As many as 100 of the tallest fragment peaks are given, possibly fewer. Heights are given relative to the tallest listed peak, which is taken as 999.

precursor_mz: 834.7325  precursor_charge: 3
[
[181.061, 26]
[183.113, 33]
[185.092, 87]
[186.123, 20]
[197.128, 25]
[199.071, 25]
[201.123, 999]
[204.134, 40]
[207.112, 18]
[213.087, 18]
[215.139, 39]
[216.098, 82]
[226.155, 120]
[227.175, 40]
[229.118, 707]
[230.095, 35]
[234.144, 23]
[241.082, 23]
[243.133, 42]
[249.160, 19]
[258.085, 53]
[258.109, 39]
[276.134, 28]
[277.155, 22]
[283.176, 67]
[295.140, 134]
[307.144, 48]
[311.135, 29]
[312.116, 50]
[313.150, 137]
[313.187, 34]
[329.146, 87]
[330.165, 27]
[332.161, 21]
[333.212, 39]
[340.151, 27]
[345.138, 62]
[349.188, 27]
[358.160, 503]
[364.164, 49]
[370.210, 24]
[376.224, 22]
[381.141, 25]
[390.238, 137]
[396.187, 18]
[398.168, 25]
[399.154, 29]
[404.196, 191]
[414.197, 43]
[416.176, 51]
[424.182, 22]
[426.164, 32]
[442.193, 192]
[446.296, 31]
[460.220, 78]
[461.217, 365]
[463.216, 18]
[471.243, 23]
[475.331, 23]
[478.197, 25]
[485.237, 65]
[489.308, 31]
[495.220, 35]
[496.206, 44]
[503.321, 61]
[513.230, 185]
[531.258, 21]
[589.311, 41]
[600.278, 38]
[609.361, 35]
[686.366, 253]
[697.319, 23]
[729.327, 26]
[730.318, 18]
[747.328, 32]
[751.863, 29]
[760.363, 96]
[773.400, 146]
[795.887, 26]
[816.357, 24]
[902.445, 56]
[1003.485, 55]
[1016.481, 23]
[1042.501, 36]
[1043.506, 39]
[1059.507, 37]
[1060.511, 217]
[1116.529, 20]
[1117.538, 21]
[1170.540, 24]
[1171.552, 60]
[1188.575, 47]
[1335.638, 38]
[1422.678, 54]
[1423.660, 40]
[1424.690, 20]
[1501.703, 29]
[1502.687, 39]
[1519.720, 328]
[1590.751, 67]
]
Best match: DLELPSQEAPSFQGTESPKPC(+57.02)K(+57.02), probability 0.65; or DLELPSQEAPSFQGTESPK(+57.02)PC(+57.02)K, probability 0.10
The peaks do not settle the modification site.
Measured neutral mass: 2501.176 Da
What each peak is for the first candidate:
m/z 204.134: y1
m/z 364.164: y2
m/z 461.217: y3
m/z 589.311: y4
m/z 686.366: y5
m/z 773.400: y6
m/z 902.445: y7
m/z 1003.485: y8
m/z 1060.511: y9
m/z 1188.575: y10
m/z 1335.638: y11
m/z 1422.678: y12
m/z 1519.720: y13
m/z 760.363: y13++
m/z 1590.751: y14
m/z 795.887: y14++
m/z 1016.481: y18++
m/z 229.118: b2
m/z 358.160: b3
m/z 471.243: b4
m/z 186.123: y1-H2O
m/z 1042.501: y9-H2O
m/z 1170.540: y10-H2O
m/z 1171.552: y10-NH3
m/z 1501.703: y13-H2O
m/z 1502.687: y13-NH3
m/z 751.863: y13-NH3++
m/z 340.151: b3-H2O
m/z 1424.690: b13-H2O
m/z 201.123: a2
m/z 330.165: a3
m/z 185.092: internal PS
m/z 215.139: internal LE-CO
m/z 216.098: internal SQ
m/z 226.155: internal PK
m/z 243.133: internal LE
m/z 258.109: internal QE
m/z 276.134: internal FQ
m/z 295.140: internal PSQ-H2O
m/z 311.135: internal QEA-H2O
m/z 313.150: internal PSQ
m/z 313.187: internal SPK
m/z 329.146: internal QEA
m/z 332.161: internal PSF
m/z 345.138: internal SQE
m/z 416.176: internal SQEA
m/z 442.193: internal PSQE
m/z 460.220: internal PSFQ
m/z 513.230: internal PSQEA
m/z 1043.506: y9-H2O M+1

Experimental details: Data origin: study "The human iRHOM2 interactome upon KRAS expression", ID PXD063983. Organism(s): Homo sapiens. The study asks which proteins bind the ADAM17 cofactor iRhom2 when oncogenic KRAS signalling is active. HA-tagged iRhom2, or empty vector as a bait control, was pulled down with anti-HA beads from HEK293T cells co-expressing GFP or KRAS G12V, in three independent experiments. The protease here was trypsin. Instrument = Q Exactive; fragmentation = HCD.